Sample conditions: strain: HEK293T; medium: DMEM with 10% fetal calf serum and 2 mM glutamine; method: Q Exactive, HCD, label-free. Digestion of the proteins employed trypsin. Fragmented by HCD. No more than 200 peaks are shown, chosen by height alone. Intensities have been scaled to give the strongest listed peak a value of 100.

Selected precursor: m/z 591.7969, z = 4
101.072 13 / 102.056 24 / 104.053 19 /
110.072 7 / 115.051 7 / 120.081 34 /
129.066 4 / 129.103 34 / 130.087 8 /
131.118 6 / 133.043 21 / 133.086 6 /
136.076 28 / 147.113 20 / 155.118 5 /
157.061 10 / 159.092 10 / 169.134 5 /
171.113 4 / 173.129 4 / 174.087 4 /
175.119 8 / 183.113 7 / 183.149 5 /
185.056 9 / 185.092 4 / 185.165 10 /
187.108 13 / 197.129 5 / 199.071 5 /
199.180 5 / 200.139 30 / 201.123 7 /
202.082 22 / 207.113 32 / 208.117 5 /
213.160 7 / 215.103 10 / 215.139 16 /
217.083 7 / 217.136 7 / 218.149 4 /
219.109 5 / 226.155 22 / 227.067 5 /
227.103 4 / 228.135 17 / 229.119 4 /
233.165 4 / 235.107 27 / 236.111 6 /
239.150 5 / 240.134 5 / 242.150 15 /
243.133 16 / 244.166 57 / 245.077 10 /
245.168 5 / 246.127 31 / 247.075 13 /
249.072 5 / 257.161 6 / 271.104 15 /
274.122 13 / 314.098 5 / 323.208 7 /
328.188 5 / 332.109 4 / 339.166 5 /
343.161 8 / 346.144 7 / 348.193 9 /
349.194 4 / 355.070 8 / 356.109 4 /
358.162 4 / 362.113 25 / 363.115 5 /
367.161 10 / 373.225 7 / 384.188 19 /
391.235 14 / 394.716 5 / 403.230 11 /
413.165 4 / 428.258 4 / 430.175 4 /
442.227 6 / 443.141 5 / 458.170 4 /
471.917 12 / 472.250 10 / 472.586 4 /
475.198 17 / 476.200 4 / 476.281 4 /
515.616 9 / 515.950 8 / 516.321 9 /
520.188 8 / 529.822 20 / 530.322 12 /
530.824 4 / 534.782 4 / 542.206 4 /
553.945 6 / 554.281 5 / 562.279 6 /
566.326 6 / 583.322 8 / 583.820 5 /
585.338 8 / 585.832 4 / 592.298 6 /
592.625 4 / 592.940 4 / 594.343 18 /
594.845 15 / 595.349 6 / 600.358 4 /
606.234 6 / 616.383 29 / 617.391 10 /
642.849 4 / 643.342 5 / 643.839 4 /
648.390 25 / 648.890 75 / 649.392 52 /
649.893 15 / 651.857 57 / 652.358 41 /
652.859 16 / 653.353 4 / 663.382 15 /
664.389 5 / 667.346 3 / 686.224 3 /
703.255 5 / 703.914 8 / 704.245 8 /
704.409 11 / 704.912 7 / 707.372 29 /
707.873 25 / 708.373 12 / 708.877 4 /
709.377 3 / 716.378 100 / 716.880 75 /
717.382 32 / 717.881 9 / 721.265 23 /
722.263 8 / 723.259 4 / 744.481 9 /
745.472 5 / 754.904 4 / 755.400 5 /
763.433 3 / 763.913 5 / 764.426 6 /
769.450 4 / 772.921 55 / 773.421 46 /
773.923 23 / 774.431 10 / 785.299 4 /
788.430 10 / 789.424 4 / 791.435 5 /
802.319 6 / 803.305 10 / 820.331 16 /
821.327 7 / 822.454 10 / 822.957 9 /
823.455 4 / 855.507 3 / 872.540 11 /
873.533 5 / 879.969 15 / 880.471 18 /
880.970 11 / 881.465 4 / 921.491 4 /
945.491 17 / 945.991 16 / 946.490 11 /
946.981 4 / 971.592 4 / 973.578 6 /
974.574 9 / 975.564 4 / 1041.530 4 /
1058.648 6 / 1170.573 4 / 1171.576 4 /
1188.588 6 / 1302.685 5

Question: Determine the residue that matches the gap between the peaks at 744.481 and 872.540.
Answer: It works out to 128.059, which fits glutamine (Q) (residue mass 128.059).

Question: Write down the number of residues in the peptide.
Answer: It contains 20 residues.

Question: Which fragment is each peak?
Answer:
immonium Q: 101.072
immonium E: 102.056
immonium M: 104.053
immonium F: 120.081
y1-H2O: 129.103
y1-NH3: 130.087
immonium C(cam): 133.043
y1: 147.113
a2: 174.087
b2-NH3: 185.056
VL-CO internal: 185.165
SV internal: 187.108
ES-H2O internal: 199.071
VQ-CO internal: 200.139
b2: 202.082
VL internal: 213.160
DV internal: 215.103
LE-CO internal: 215.139
ES internal: 217.083
y2-H2O: 226.155
ED-H2O internal: 227.067
VQ internal: 228.135
LE internal: 243.133
y2: 244.166
ED internal: 245.077
y2 isotope: 245.168
C(+57.02)I-CO internal: 246.127
MD internal: 247.075
QK internal: 257.161
C(+57.02)I internal: 274.122
DES-H2O internal: 314.098
DVL internal: 328.188
DES internal: 332.109
MDV internal: 346.144
LED internal: 358.162
b3: 362.113
b3 isotope: 363.115
y3-H2O: 373.225
y3: 391.235
y7-NH3^2: 428.258
b4-NH3: 458.170
b4: 475.198
b4 isotope: 476.200
y13^3: 515.616
y13^3 isotope: 515.950
C(+57.02)IMD internal: 520.188
y9^2: 529.822
y9^2 isotope: 530.322
y9^2 2nd isotope: 530.824
y10-H2O^2: 585.338
y10-NH3^2: 585.832
y10^2: 594.343
y10^2 isotope: 594.845
y10^2 2nd isotope: 595.349
b5: 606.234
y5: 616.383
y5 isotope: 617.391
y11-H2O^2: 642.849
y11-NH3^2: 643.342
y11-NH3^2 isotope: 643.839
y11^2: 651.857
y11^2 isotope: 652.358
y11^2 2nd isotope: 652.859
b6-H2O: 703.255
y12-H2O^2: 707.372
y12-H2O^2 isotope: 707.873
y12-H2O^2 2nd isotope: 708.373
y12-H2O^2 3rd isotope: 708.877
y12^2: 716.378
y12^2 isotope: 716.880
y12^2 2nd isotope: 717.382
y12^2 3rd isotope: 717.881
b6: 721.265
b6 isotope: 722.263
y6: 744.481
y13-H2O^2: 763.913
y13^2: 772.921
y13^2 isotope: 773.421
y13^2 2nd isotope: 773.923
y13^2 3rd isotope: 774.431
b7-H2O: 802.319
b7-NH3: 803.305
b7: 820.331
b7 isotope: 821.327
y14^2: 822.454
y14^2 isotope: 822.957
y14^2 2nd isotope: 823.455
y7-NH3: 855.507
y7: 872.540
y15^2: 879.969
y15^2 isotope: 880.471
y15^2 2nd isotope: 880.970
y15^2 3rd isotope: 881.465
y16^2: 945.491
y16^2 isotope: 945.991
y16^2 2nd isotope: 946.490

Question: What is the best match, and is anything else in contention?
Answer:
- SNC(+57.02)IMDVLEDESVQKPKFPK 0.99

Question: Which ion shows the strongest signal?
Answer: The peak at m/z 716.378 is assigned to y12^2, which represents the last 12 residues (EDESVQKPKFPK), charge 2+.

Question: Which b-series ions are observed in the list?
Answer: b2, b3, b4, b5, b6 and b7.